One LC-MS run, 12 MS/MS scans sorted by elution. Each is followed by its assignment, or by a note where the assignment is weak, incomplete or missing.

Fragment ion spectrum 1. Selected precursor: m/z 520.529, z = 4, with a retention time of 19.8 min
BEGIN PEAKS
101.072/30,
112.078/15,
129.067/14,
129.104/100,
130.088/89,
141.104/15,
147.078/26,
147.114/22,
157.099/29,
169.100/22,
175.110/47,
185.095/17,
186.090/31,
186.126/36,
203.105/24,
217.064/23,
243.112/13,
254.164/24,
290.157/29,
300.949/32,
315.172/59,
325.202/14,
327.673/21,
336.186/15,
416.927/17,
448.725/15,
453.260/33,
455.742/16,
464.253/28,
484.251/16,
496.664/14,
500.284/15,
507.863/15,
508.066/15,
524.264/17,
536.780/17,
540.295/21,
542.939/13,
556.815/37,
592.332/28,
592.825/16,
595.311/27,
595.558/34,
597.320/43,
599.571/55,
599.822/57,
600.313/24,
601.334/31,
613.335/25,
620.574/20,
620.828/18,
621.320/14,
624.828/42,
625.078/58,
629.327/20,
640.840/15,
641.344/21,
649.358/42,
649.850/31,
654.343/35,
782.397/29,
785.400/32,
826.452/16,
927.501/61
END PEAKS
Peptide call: RPAQSGGQNAGKPTQTGKPAQ
Assignment confidence: firm
Not ruled out: nothing close
PTMs: none
Matched intensity: 42%
Order not shown by the fragments: R1-P2, G11-K12, P13-Q15, G17-K18
Annotation:
- 101.07: Q immonium
- 129.07: y1-H2O
- 147.08: y1
- 243.11: int. GGQ
- 254.16: b2
- 290.16: b6-H2O 2+
- 315.17: y3
- 325.20: b3
- 327.67: b7 2+
- 448.73: b9 2+
- 453.26: b4
- 455.74: y9-NH3 2+
- 464.25: y9 2+
- 484.25: b10 2+
- 500.28: y5
- 540.30: b5
- 542.94: y17 3+
- 556.82: y11 2+
- 592.33: y12 2+
- 597.32: b6
- 601.33: y6
- 613.34: int. PTQTGK
- 621.32: b19 3+
- 640.84: y13-NH3 2+
- 641.34: y13-NH3 2+ isotope
- 649.36: y13 2+
- 654.34: b7
- 782.40: b8
- 927.50: y9

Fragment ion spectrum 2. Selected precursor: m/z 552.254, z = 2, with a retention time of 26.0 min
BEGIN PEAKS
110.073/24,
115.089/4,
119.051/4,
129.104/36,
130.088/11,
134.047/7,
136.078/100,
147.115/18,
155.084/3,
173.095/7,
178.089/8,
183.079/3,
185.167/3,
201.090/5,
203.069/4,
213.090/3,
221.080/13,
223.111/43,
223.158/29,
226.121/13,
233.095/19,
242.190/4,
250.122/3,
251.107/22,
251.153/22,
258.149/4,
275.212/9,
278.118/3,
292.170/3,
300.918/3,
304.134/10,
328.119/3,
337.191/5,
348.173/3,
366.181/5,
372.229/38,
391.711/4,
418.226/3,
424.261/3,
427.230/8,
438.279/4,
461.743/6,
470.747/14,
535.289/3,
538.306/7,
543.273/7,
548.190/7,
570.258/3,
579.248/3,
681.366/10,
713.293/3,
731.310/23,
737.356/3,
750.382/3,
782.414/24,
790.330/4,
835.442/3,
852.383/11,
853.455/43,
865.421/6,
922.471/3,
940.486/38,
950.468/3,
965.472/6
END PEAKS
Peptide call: EALKNPDDSD
Assignment confidence: good
Not ruled out: nothing close
PTMs: none
Matched intensity: 9%
Order not shown by the fragments: E1-A2, K4-N5, P6-D8
Annotation:
- 134.05: y1
- 173.10: a2
- 183.08: b2-H2O
- 201.09: b2
- 203.07: y2-H2O
- 221.08: y2
- 424.26: b4-H2O
- 538.31: b5-H2O
- 548.19: y5
- 750.38: b7-H2O
- 790.33: y7
- 865.42: b8-H2O

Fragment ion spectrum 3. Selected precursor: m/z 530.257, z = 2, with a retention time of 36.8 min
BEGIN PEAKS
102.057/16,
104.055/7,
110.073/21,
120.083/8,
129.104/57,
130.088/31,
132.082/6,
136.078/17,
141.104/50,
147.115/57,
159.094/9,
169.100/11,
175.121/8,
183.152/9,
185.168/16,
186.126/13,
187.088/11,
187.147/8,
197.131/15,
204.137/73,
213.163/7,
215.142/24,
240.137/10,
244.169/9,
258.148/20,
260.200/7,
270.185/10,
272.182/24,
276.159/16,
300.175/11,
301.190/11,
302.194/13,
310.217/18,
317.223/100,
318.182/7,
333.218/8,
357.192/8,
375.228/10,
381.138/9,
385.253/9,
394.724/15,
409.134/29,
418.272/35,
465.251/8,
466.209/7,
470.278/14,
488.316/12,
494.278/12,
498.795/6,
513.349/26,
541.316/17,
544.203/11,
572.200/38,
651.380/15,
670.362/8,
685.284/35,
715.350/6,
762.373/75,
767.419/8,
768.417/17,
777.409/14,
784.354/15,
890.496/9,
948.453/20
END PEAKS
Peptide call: C[Carbamidomethyl]E[Dehydrated]HYLVEK
Assignment confidence: good
Not ruled out: nothing close
PTMs: carbamidomethylation on C1 and dehydration on E2
Matched intensity: 35%
Order not shown by the fragments: C1-E2
Annotation:
- 102.06: E immonium
- 110.07: H immonium
- 129.10: y1-H2O
- 130.09: y1-NH3
- 136.08: Y immonium
- 147.12: y1
- 258.15: y2-H2O
- 276.16: y2
- 375.23: y3
- 381.14: a3
- 394.72: y6 2+
- 409.13: b3
- 488.32: y4
- 544.20: a4
- 572.20: b4
- 651.38: y5
- 685.28: b5
- 784.35: b6

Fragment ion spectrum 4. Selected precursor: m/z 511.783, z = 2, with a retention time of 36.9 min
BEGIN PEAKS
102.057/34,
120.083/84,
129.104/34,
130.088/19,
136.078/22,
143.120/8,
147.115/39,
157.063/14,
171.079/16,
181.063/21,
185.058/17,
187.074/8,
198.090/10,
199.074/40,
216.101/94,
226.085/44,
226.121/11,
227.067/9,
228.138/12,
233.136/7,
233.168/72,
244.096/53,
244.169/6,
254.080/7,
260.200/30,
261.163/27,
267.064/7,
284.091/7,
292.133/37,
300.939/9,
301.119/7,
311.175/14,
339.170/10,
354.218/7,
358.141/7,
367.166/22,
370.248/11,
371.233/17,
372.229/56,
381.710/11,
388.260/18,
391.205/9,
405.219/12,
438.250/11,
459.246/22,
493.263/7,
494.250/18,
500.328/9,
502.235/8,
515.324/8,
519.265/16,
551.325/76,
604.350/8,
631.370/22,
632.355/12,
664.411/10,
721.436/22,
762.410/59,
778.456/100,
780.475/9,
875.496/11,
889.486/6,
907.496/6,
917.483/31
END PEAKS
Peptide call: FLMMKPQK
Assignment confidence: good
Not ruled out: nothing close
PTMs: none
Matched intensity: 31%
Order not shown by the fragments: P6-Q7
Annotation:
- 120.08: F immonium
- 129.10: y1-H2O
- 130.09: y1-NH3
- 147.12: y1
- 233.17: a2
- 261.16: b2
- 354.22: y3-H2O
- 372.23: y3
- 381.71: y6 2+
- 438.25: y7 2+
- 500.33: y4
- 631.37: y5
- 762.41: y6
- 875.50: y7

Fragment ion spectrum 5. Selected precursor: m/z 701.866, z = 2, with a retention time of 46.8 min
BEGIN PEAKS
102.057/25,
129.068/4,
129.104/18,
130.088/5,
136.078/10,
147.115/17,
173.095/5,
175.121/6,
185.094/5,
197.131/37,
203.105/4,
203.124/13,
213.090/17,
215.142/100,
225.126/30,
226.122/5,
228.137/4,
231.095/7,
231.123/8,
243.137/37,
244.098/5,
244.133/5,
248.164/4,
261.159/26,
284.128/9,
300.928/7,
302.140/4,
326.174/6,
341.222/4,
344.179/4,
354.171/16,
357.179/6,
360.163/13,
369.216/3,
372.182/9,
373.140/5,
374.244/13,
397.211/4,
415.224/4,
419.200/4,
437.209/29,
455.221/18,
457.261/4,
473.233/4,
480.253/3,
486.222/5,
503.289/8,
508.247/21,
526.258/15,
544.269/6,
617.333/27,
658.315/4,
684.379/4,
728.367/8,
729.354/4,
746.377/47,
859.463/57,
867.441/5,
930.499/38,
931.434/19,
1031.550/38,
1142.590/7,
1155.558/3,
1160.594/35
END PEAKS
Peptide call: EIETQEKD[Dehydrated]VTTK
Assignment confidence: speculative
Not ruled out: EIETQEKDVT[Dehydrated]TK, speculative; EIETQE[Dehydrated]KDVTTK, speculative
Positional isomers that this scan does not fully resolve.
Annotation, taking the likeliest candidate:
- 102.06: a1
- 129.10: y1-H2O
- 130.09: y1-NH3
- 147.12: y1
- 185.09: int. TT-H2O
- 203.11: int. TT
- 215.14: a2
- 225.13: b2-H2O
- 226.12: int. KD[Dehydrated]
- 243.14: b2
- 248.16: y2
- 354.17: b3-H2O
- 372.18: b3
- 455.22: b4-H2O
- 473.23: b4
- 930.50: y8
- 1031.55: y9
- 1142.59: y10-H2O
- 1155.56: b10
- 1160.59: y10

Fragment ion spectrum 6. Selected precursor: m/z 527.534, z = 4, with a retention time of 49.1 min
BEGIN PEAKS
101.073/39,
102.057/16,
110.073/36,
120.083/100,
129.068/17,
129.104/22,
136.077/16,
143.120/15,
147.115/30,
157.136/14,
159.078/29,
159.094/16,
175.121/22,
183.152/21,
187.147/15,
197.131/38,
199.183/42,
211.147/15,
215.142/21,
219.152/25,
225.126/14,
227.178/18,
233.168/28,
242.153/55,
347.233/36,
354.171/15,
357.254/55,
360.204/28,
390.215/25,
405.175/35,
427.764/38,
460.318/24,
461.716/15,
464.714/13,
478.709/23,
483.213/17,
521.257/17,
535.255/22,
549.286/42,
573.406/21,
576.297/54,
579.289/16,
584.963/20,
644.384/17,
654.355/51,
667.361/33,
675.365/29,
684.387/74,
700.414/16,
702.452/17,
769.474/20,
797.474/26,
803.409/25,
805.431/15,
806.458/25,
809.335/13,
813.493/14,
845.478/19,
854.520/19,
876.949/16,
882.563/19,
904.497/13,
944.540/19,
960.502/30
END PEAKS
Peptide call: GALLFGSHDHQFIQT[Dehydrated]IANR
Assignment confidence: good
Not ruled out: nothing close
PTMs: dehydration on T15
Matched intensity: 30%
Order not shown by the fragments: G1-A2, G6-Q11, Q14-I16, A17-N18
Annotation:
- 101.07: a2
- 110.07: H immonium
- 120.08: F immonium
- 129.07: b2
- 175.12: y1
- 242.15: b3
- 360.20: y3
- 584.96: y15 3+
- 667.36: y6-NH3
- 684.39: y6
- 797.47: y7
- 803.41: y14 2+
- 876.95: y15 2+
- 944.54: y8

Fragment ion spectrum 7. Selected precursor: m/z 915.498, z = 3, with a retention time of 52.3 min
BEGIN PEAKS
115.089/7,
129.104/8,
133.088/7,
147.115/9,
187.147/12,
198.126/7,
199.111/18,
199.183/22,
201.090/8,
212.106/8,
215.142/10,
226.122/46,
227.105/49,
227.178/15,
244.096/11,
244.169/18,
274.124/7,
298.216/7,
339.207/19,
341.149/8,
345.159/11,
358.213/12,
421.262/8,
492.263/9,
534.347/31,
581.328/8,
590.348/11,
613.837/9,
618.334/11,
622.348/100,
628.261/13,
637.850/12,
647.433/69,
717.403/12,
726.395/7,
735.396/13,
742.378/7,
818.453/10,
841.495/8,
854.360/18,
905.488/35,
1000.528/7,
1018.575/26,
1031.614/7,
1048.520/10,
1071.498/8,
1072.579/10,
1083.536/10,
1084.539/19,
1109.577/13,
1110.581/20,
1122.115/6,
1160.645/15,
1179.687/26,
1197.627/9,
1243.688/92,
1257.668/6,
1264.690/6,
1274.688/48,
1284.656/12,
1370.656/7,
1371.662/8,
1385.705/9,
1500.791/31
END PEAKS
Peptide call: IIAVHIPGTEENPEPQLSTVM[Oxidation]INPK isolated at M+1
Assignment confidence: firm
Not ruled out: nothing close
PTMs: oxidation on M21
Matched intensity: 76%
Order not shown by the fragments: V4-H5, P7-E11, P13-E14, P15-Q16, M21-I22
Annotation:
- 129.10: y1-H2O
- 147.12: y1
- 198.13: int. PQ-CO
- 199.11: int. PE-CO
- 199.18: a2
- 212.11: int. NP
- 226.12: int. PQ
- 227.11: int. PE
- 227.18: b2
- 244.10: int. EN
- 244.17: y2
- 298.22: b3
- 339.21: int. PQL
- 341.15: int. ENP
- 358.21: y3
- 421.26: int. IAVH
- 534.35: b5
- 590.35: y11-CH4SO 2+
- 613.84: y11-NH3 2+
- 618.33: y5
- 622.35: y11 2+
- 628.26: int. PGTEEN
- 637.85: b12 2+
- 647.43: b6
- 717.40: y6
- 726.40: y13-H2O 2+
- 735.40: y13 2+
- 742.38: b14-NH3 2+
- 818.45: y7
- 905.49: y8
- 1018.58: y9
- 1160.65: b11
- 1179.69: y11-CH4SO
- 1243.69: y11
- 1257.67: b12-NH3
- 1274.69: b12
- 1500.79: b14

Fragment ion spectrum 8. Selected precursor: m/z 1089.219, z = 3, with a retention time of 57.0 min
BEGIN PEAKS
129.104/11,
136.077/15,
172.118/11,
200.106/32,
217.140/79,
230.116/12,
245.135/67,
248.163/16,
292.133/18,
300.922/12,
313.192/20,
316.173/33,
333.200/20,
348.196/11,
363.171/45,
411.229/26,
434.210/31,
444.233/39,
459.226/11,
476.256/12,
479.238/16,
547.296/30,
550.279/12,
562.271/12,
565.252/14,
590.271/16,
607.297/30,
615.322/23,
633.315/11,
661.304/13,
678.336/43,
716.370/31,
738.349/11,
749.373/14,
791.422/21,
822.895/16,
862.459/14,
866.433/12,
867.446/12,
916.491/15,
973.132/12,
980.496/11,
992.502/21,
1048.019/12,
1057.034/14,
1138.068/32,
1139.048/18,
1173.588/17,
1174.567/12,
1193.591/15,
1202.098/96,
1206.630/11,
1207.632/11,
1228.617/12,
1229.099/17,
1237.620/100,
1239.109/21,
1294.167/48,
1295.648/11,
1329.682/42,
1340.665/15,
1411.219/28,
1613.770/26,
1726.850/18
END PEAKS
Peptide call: MIAQYAIAGAYQGTVLGTDHSAESITGFYTK isolated at M+1
Assignment confidence: firm
Not ruled out: nothing close
PTMs: none
Matched intensity: 74%
Order not shown by the fragments: M1-I2, Y11-Q12, G13-V15, G17-D19, H20-E23, S24-I25, G27-F28, T30-K31
Annotation:
- 129.10: y1-H2O
- 136.08: Y immonium
- 200.11: int. AQ
- 217.14: a2
- 245.14: b2
- 248.16: y2
- 292.13: int. QY
- 313.19: int. IAQ
- 316.17: b3
- 348.20: int. YAI
- 363.17: int. AQY
- 411.23: y3
- 434.21: int. AQYA
- 444.23: b4
- 476.26: int. IAQY
- 550.28: y10-NH3 2+
- 590.27: b5-NH3
- 607.30: b5
- 615.32: y5
- 661.30: b6-NH3
- 678.34: b6
- 716.37: y6
- 791.42: b7
- 862.46: b8
- 916.49: y8
- 992.50: y19 2+
- 1048.02: y20-NH3 2+
- 1138.07: y21 2+
- 1173.59: y22 2+
- 1202.10: y23 2+
- 1228.62: y24-H2O 2+
- 1229.10: y24-NH3 2+
- 1237.62: y24 2+
- 1329.68: y26 2+
- 1340.67: y12
- 1411.22: y27 2+
- 1613.77: y15
- 1726.85: y16

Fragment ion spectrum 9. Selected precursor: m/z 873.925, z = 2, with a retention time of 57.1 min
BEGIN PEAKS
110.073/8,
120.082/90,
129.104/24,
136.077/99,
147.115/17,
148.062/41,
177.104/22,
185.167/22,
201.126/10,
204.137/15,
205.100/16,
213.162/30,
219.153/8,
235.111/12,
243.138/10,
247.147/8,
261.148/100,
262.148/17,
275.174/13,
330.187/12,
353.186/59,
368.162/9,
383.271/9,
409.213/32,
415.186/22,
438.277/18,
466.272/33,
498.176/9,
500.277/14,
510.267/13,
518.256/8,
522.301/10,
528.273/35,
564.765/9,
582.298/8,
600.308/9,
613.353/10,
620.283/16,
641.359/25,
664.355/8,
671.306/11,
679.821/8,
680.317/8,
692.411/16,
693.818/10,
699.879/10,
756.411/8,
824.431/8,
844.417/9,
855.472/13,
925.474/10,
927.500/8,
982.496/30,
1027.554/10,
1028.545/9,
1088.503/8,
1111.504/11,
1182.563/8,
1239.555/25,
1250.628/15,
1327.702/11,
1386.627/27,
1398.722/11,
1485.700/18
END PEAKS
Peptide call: GFYSELYHNQFVLE isolated at M+1
Assignment confidence: firm
Not ruled out: nothing close
PTMs: none
Matched intensity: 46%
Order not shown by the fragments: G1-F2, S4-N9
Annotation:
- 110.07: H immonium
- 120.08: F immonium
- 136.08: Y immonium
- 148.06: y1
- 177.10: a2
- 185.17: int. VL-CO
- 205.10: b2
- 213.16: int. VL
- 219.15: int. FV-CO
- 243.14: y2-H2O
- 247.15: int. FV
- 261.15: y2
- 368.16: b3
- 620.28: b10 2+
- 693.82: b11 2+
- 1111.50: b9
- 1239.56: b10
- 1386.63: b11
- 1485.70: b12

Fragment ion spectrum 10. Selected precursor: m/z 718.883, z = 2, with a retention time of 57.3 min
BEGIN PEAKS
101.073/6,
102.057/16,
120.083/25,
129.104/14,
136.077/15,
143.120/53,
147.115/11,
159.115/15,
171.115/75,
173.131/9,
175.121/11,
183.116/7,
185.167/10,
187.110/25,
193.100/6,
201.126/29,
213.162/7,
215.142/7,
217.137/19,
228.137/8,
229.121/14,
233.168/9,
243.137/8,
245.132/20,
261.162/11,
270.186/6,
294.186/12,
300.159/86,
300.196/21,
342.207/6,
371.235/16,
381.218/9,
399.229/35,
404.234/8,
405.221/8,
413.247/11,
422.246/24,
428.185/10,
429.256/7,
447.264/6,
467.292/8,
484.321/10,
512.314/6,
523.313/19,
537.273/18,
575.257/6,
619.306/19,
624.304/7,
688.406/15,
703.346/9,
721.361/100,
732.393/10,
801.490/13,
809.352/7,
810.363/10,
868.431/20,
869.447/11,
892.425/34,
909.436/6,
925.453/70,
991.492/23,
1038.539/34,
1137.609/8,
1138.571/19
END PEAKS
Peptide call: GLEVLGFPSN[Deamidated]QFK
Assignment confidence: firm
Not ruled out: nothing close
PTMs: deamidation on N10
Matched intensity: 70%
Order not shown by the fragments: G1-L2
Annotation:
- 101.07: Q immonium
- 102.06: E immonium
- 120.08: F immonium
- 129.10: y1-H2O
- 143.12: a2
- 147.12: y1
- 171.12: b2
- 185.17: int. VL-CO
- 201.13: int. EV-CO
- 213.16: int. VL
- 215.14: int. LE-CO
- 217.14: int. FP-CO
- 229.12: int. EV
- 243.14: int. LE
- 245.13: int. FP
- 270.19: int. VLG
- 294.19: y2
- 300.16: b3
- 342.21: int. LEV
- 371.24: a4
- 381.22: b4-H2O
- 399.23: b4
- 404.23: y3-H2O
- 405.22: y3-NH3
- 422.25: y3
- 428.19: int. PSN[Deamidated]Q
- 484.32: a5
- 512.31: b5
- 537.27: y4
- 575.26: int. PSN[Deamidated]QF
- 624.30: y5
- 703.35: y6-H2O
- 721.36: y6
- 868.43: y7
- 925.45: y8
- 1038.54: y9
- 1137.61: y10

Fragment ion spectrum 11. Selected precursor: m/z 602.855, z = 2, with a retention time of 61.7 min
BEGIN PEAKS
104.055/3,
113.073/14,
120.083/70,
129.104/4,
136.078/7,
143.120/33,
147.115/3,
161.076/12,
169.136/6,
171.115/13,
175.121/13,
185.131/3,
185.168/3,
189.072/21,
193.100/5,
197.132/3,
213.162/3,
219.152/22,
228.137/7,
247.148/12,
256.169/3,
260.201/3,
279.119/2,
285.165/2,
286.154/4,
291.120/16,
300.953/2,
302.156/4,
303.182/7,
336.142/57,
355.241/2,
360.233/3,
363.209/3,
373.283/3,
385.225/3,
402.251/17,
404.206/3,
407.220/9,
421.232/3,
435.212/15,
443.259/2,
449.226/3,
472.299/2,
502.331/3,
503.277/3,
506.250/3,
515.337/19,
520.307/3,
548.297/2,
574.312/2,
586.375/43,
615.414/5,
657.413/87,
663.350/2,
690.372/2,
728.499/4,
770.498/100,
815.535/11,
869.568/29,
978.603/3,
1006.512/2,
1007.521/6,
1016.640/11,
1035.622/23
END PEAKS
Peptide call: GMFVLAALVQR
Assignment confidence: firm
Not ruled out: nothing close
PTMs: none
Matched intensity: 73%
Order not shown by the fragments: G1-M2
Annotation:
- 104.06: M immonium
- 120.08: F immonium
- 161.08: a2
- 175.12: y1
- 185.13: int. LA
- 185.17: int. VL-CO
- 189.07: b2
- 213.16: int. VL
- 219.15: int. FV-CO
- 228.14: int. VQ
- 247.15: int. FV
- 256.17: int. LAA
- 279.12: int. MF
- 286.15: y2-NH3
- 303.18: y2
- 336.14: b3
- 355.24: int. VLAA
- 360.23: int. FVL
- 385.23: y3-NH3
- 402.25: y3
- 435.21: b4
- 515.34: y4
- 548.30: b5
- 586.38: y5
- 657.41: y6
- 690.37: b7
- 770.50: y7
- 869.57: y8
- 1016.64: y9

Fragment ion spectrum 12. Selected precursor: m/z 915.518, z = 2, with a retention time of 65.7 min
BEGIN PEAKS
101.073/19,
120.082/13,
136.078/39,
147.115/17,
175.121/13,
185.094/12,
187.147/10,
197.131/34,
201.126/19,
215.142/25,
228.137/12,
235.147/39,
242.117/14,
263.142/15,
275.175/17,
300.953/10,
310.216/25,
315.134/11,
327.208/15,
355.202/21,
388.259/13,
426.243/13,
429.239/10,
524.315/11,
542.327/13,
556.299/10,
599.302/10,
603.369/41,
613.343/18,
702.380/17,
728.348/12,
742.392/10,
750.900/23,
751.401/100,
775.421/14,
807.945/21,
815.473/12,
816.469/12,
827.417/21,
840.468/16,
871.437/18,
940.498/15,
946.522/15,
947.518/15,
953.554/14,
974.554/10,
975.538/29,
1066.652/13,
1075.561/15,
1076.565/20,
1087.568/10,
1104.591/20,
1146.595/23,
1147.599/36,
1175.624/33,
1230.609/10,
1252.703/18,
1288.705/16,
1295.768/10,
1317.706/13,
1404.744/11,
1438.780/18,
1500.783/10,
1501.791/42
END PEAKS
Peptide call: TVLDLLAEGN[Deamidated]TVPFIAR
Assignment confidence: fair
Not ruled out: nothing close
Annotation:
- 120.08: F immonium
- 175.12: y1
- 201.13: b2
- 429.24: b4
- 524.32: b5-H2O
- 542.33: b5
- 603.37: y5
- 975.54: y9
- 1104.59: y10
- 1175.62: y11
- 1288.71: y12

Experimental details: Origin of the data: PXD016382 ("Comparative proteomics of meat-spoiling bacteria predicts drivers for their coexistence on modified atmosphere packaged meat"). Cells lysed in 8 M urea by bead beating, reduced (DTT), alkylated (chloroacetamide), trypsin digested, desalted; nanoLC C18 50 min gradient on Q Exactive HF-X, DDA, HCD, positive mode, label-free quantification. Experimental condition: material: bacterial cells; medium: meat simulation medium; time: exponential growth phase. Digestion enzyme: trypsin. Instrument: Q Exactive HF-X; fragmentation: HCD.